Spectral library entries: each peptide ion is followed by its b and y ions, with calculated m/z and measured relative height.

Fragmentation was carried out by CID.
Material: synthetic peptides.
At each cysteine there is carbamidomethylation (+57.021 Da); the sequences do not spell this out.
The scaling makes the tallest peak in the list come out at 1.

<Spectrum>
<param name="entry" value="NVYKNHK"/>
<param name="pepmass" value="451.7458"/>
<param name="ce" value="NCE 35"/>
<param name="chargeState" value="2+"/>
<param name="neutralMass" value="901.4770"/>
<x>147.113 214.119 253.142 284.172 310.164 345.190 377.182 378.693 394.724 398.215 505.277 526.310 619.320 689.373 756.379 788.441</x>
<height>0.066 0.284 0.003 0.042 0.002 0.094 0.123 0.046 0.094 0.126 0.010 0.129 0.048 1.000 0.291 0.004</height>
<label>"y1" "b2" "b4++" "y2" "b5++" "y5++" "b3" "b6++" "y6++" "y3" "b4" "y4" "b5" "y5" "b6" "y6"</label>
</Spectrum>

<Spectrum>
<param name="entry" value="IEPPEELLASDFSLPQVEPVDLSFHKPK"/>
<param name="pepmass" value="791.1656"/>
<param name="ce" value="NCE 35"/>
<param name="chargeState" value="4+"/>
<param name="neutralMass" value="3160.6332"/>
<x>243.134 244.166 286.173 324.515 340.187 357.538 372.214 372.261 428.756 437.239 465.926 486.269 508.612 509.319 535.803 566.282 607.668 648.851 695.033 695.325 698.385 724.044 743.420 747.723 808.409 856.504 866.127 867.483 921.493 971.531 973.499 973.843 992.530 1005.850 1070.599 1079.562 1121.081 1167.652 1177.623 1194.589 1234.165 1296.695 1298.687 1341.657 1363.208 1395.697 1395.763 1411.734 1428.689 1508.271 1523.822 1524.782 1541.773</x>
<height>0.056 0.015 0.001 0.010 0.003 0.003 0.005 0.005 0.017 0.016 0.002 0.006 0.025 0.015 0.017 0.031 0.002 0.054 0.002 0.091 0.053 0.080 0.033 0.118 0.253 0.018 0.014 0.375 0.329 0.051 0.005 1.000 0.120 0.015 0.003 0.034 0.115 0.022 0.016 0.151 0.003 0.006 0.001 0.014 0.003 0.007 0.007 0.110 0.038 0.001 0.014 0.004 0.030</height>
<label>"b2" "y2" "y7+++" "y8+++" "b3" "y9+++" "y6++" "y3" "y7++" "b4" "y12+++" "y8++" "y13+++" "y4" "y9++" "b5" "y16+++" "y11++" "y18+++" "b6" "y12++" "y19+++" "y6" "y20+++" "b7" "y7" "y23+++" "y15++" "b8" "y8" "b26+++" "y26+++" "b9" "b27+++" "y9" "b10" "y20++" "y10" "y21++" "b11" "y22++" "y11" "y23++" "b12" "y24++" "b25++" "y12" "y25++" "b13" "b27++" "y13" "y27++" "b14"</label>
</Spectrum>

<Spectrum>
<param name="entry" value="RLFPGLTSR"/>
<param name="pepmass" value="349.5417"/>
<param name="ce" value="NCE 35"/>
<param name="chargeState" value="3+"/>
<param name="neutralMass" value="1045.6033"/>
<x>131.579 175.119 182.103 209.134 238.645 257.660 262.151 267.156 270.192 286.171 315.682 342.713 363.199 389.216 393.237 417.261 436.753 445.758 476.283 514.314 533.304 571.335 630.357 684.419 785.467</x>
<height>0.001 0.078 0.151 0.017 0.155 0.179 0.219 0.010 0.110 0.348 0.268 0.224 1.000 0.085 0.268 0.912 0.019 0.019 0.141 0.002 0.124 0.774 0.009 0.108 0.001</height>
<label>"y2++" "y1" "y3++" "b3++" "y4++" "b4++" "y2" "y5++" "b2" "b5++" "y6++" "b6++" "y3" "y7++" "b7++" "b3" "b8++" "y8++" "y4" "b4" "y5" "b5" "y6" "b6" "b7"</label>
</Spectrum>

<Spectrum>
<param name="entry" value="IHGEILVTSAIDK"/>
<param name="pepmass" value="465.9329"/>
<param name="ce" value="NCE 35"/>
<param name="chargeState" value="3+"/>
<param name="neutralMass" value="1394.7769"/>
<x>147.113 219.111 251.150 262.140 267.150 275.653 308.172 317.674 332.195 367.208 375.224 381.729 423.750 432.253 437.214 446.261 475.769 480.292 511.287 533.293 544.814 550.298 567.830 573.324 625.343 634.341 641.854 663.382 733.409 762.451 846.493 863.499 950.531 959.577 1021.568</x>
<height>0.010 0.001 0.052 0.049 0.022 0.005 0.001 0.534 0.252 0.726 0.136 1.000 0.096 0.247 0.014 0.141 0.038 0.002 0.102 0.323 0.001 0.222 0.031 0.008 0.045 0.986 0.003 0.519 0.303 0.197 0.005 0.013 0.001 0.001 0.004</height>
<label>"y1" "b4++" "b2" "y2" "y5++" "b5++" "b3" "y6++" "b6++" "y7++" "y3" "b7++" "y8++" "b8++" "b4" "y4" "b9++" "y9++" "b10++" "y5" "y10++" "b5" "b11++" "y11++" "b12++" "y6" "y12++" "b6" "y7" "b7" "y8" "b8" "b9" "y9" "b10"</label>
</Spectrum>

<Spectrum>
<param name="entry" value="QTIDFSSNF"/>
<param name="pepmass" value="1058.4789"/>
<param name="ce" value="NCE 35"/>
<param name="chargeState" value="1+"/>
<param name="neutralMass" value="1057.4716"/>
<x>343.198 367.161 454.193 458.225 601.262 605.293 692.325 716.289 779.357 829.373 893.400 930.420</x>
<height>0.021 0.047 0.220 0.186 0.501 0.616 0.350 0.706 0.362 0.534 1.000 0.114</height>
<label>"b3" "y3" "y4" "b4" "y5" "b5" "b6" "y6" "b7" "y7" "b8" "y8"</label>
</Spectrum>